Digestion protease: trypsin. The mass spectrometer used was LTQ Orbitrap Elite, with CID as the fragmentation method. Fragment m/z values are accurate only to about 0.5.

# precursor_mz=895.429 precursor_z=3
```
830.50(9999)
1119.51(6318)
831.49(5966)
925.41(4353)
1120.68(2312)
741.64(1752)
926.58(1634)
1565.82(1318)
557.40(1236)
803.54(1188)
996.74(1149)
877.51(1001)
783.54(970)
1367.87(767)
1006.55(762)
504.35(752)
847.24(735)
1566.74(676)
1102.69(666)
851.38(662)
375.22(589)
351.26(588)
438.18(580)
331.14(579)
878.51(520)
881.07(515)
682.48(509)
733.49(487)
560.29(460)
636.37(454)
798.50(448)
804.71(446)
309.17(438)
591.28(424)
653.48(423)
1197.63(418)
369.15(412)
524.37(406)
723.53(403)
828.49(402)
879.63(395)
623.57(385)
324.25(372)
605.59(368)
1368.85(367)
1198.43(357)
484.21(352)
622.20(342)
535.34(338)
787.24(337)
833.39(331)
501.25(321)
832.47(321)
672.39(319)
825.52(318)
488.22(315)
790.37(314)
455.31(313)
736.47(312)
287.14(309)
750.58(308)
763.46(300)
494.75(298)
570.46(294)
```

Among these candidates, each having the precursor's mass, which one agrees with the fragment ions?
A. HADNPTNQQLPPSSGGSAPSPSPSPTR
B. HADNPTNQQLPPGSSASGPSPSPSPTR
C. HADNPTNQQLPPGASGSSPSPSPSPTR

Candidate A.

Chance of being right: 0.99
Peak annotations: 324.25 is b3+; 438.18 is b4+; 535.34 is b5+; 557.40 is y5+; 636.37 is b6+; 723.53 is y7-H2O+; 741.64 is y7+; 750.58 is b7+; 783.54 is y17++; 828.49 is y8+; 925.41 is y9+; 926.58 is y9+ isotope; 996.74 is y10+; 1006.55 is b9+; 1119.51 is b10+; 1120.68 is b10+ isotope; 1197.63 is y13+; 1565.82 is y17+; 1566.74 is y17+ isotope